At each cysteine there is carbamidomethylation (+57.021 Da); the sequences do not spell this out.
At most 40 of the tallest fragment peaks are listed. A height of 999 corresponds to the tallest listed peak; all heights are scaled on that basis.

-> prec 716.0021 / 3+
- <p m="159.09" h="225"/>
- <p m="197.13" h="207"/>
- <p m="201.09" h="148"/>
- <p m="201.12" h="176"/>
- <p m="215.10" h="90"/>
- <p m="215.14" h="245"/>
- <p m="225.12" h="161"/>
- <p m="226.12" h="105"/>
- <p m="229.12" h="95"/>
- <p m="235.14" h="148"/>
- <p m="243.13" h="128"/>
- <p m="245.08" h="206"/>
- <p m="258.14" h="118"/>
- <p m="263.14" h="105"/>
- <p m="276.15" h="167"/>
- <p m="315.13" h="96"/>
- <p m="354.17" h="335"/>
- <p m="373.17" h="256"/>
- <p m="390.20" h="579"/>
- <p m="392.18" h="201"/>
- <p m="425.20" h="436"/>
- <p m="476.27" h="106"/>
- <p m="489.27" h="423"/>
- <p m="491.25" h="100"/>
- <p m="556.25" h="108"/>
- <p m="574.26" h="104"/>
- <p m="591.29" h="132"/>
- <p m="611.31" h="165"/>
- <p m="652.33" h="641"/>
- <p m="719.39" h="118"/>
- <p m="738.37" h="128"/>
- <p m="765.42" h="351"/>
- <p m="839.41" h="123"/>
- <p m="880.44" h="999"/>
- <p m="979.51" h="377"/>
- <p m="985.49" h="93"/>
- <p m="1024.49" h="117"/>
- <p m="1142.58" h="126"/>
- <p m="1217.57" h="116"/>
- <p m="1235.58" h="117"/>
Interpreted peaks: 276.15 [y2 +EK], 390.20 [y3 +N], 489.27 [y4 +V], 652.33 [y5 +Y], 765.42 [y6 +L], 880.44 [y7 +D], 979.51 [y8 +V], 1142.58 [y9 +Y], 243.13 [b2 +EL], 574.26 [b5 +EAM], 258.14 [y2-H2O], 373.17 [y3-NH3], 225.12 [b2-H2O], 354.17 [b3-H2O], 425.20 [b4-H2O], 556.25 [b5-H2O], 215.14 [a2], 201.09 [int EA], 201.12 [int DL-CO], 215.10 [int VD], 229.12 [int DL], 235.14 [int YV-CO], 245.08 [int DE], 263.14 [int YV], 392.18 [int EYV], 491.25 [int YVDL]
Sequence: ELEAMSVDEYVDLYVNEK
How sure: 99%
Close rivals: -
Elemental formula: C94H144N20O35S; Theoretical neutral mass: 2144.9824 Da; Share of listed intensity explained: 79%; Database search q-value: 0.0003; Protein: 2-methylcitrate dehydratase (SMACR_01359, A0A8S8ZW27); Order taken from the database: E1-L2, E3-M5, S6-E9, E17-K18

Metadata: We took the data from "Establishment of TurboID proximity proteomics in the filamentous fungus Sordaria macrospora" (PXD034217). The sample derives from Sordaria macrospora. Mycelium ground in liquid nitrogen, lysed, SDS-denatured; biotinylated proteins enriched on Strep-Tactin Sepharose, short SDS-PAGE, in-gel trypsin digest, C18 StageTips; nanoLC C18 50 cm, Q Exactive HF, HCD, label-free quantification (MaxQuant). The proteins underwent trypsin digestion. Instrument used: Q Exactive HF. Note that fragments of known charge are reported as if singly charged.